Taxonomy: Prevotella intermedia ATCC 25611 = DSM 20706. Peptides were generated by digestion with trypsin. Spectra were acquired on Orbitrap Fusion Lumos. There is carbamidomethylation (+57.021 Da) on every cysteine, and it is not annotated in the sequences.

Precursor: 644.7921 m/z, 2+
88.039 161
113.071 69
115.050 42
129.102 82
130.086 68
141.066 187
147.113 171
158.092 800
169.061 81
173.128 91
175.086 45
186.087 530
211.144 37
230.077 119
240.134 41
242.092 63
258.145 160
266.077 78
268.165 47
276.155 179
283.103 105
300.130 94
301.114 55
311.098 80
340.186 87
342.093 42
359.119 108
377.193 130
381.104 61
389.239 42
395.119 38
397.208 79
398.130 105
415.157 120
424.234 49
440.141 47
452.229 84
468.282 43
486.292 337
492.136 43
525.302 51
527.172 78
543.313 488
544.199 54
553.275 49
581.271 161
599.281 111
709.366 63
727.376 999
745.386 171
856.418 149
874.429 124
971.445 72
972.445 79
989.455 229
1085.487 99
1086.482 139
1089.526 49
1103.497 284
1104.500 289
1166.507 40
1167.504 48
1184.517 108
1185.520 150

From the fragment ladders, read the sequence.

The 2+ precursor ion, m/z 644.7921, has neutral mass 1287.570 Da.

With water plus a proton (19.018) as the starting point, the y ladder from the C-terminus reads:
y1 147.113: +128.095 = K
y2 276.155: +129.042 = E
y3 389.239: +113.084 = L/I
y4 486.292: +97.053 = P
y5 543.313: +57.021 = G
y(n) 745.386: +202.073 = maybe A + M, or D + S; order not shown
y(n) 874.429: +129.043 = E
y(n) 989.455: +115.026 = D
y(n) 1103.497: +114.042 = N
Beyond the last y ion, up to the whole peptide (MH+): 185.08 = maybe A + N, or G + Q; order not shown

The b-ion series, read from the N-terminus, with a start of 1.007 (one proton):
b2 186.087: +185.080 = maybe A + N, or G + Q; order not shown
b3 300.130: +114.043 = N
b4 415.157: +115.027 = D
b5 544.199: +129.042 = E

Result: (185.080 Da)NDE(202.073 Da)GPLEK, incomplete where a mass is shown. Read L as L or I.

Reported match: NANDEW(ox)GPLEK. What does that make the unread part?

185.080 = NA (calculated 185.080)
202.073 = W(ox) (calculated 202.074)
The whole peptide comes to 1287.573 Da, against 1287.570 measured.

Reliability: 90%
Peak identities:
Imm-D 88.04
y1-H2O 129.10
y1-NH3 130.09
y1 147.11
a2 158.09
b2-NH3 169.06
b2 186.09
int(PL) 211.14
int(ND) 230.08
y2-H2O 258.15
int(GPL) 268.17
y2 276.16
b3-NH3 283.10
b3 300.13
int(AND) 301.11
int(PLE) 340.19
int(NDE) 359.12
y3 389.24
int(GPLE) 397.21
b4-NH3 398.13
b4 415.16
y4-H2O 468.28
y4 486.29
y5-H2O 525.30
b5-NH3 527.17
y5 543.31
b5 544.20
y6-H2O 727.38
y6 745.39
y7-H2O 856.42
y7 874.43
y8-H2O 971.45
y8-H2O 13C 972.45
y8 989.46
y9-H2O 1085.49
y9-NH3 1086.48
y9 1103.50
y9 13C 1104.50